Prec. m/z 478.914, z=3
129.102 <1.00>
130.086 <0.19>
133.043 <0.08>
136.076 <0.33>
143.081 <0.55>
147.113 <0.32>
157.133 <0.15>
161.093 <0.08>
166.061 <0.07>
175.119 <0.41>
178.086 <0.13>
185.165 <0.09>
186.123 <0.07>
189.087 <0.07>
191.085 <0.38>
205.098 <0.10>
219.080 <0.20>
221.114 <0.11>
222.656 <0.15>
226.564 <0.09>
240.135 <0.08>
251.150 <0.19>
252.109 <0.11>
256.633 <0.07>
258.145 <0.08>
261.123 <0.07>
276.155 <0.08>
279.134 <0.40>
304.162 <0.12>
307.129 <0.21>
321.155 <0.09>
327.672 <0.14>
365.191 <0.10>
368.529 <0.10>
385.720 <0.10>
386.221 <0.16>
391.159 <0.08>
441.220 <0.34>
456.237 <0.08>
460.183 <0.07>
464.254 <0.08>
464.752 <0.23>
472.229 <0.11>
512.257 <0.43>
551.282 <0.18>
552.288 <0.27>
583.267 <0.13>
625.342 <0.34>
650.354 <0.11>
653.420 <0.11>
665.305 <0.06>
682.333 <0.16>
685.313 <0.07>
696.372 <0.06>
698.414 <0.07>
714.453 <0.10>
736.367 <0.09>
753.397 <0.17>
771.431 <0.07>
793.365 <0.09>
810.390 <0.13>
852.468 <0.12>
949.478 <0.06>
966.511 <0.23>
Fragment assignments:
175.119 → y1
304.162 → y2
441.220 → y3
221.114 → y3 2+
512.257 → y4
256.633 → y4 2+
625.342 → y5
753.397 → y6
852.468 → y7
966.511 → y8
552.288 → y9 2+
368.529 → y9 3+
219.080 → b2
583.267 → b5
682.333 → b6
810.390 → b7
736.367 → y6-NH3
949.478 → y8-NH3
665.305 → b6-NH3
793.365 → b7-NH3
191.085 → a2
365.191 → int. LHN
Best hit: SMLHNVQLAHER
Match probability: 0.99
Calculated mass: 1433.7198 Da | Explained intensity: 38% | Taxon: Fervidobacterium pennivorans | Neutral mass: 1433.720 Da | Residues whose order the peaks leave open: S1-M2

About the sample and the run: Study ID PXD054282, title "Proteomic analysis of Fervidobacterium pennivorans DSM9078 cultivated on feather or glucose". The sample comes from Fervidobacterium pennivorans DSM 9078. Recorded for this sample: strain: DSM 9078; genome: CP003260. Cleaved with trypsin. Mass spectrometer used: Orbitrap Exploris 480.